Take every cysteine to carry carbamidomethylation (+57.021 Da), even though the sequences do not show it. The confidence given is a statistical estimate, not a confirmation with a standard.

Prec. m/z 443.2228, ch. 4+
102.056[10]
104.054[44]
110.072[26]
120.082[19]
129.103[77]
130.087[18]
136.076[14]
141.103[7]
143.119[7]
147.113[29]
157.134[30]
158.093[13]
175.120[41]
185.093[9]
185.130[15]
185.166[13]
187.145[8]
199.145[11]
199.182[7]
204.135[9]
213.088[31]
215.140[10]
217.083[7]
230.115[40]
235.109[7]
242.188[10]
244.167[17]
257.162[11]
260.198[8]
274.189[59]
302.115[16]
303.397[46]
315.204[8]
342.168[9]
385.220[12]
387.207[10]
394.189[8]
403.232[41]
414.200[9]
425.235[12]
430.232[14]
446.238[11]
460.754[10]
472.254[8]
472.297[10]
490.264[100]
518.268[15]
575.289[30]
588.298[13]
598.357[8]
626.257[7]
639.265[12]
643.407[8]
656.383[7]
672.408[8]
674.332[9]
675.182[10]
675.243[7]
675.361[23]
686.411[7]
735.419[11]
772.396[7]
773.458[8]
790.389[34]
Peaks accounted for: {"490.264": "y(4)", "274.189": "y(2)", "104.054": "immonium M", "403.232": "y(3)", "175.120": "y(1)", "575.289": "b(10)++", "110.072": "immonium H", "518.268": "b(9)++", "158.093": "y(1)-NH3", "425.235": "b(7)++", "385.220": "y(3)-H2O", "735.419": "b(6)", "257.162": "y(2)-NH3", "460.754": "b(8)++", "242.188": "b(2)", "102.056": "immonium E", "472.254": "y(4)-H2O", "598.357": "b(5)"}
Proposed sequence: KLNIEHNADNMSEVR, confident
Mods: none | Error: +5.3 ppm | Explained intensity: 40% | Bond coverage: 11 of 14 | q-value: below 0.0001 | Source protein: GM14286p (Pdp, Q9W3Q1) | Protein positions: 245-259

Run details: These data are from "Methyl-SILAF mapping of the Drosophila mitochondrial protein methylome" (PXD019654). Derived from Drosophila melanogaster. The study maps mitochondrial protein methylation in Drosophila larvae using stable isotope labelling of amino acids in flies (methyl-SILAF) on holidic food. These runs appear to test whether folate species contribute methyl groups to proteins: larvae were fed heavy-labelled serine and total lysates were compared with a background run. The proteins underwent trypsin digestion. Dissociation method: HCD.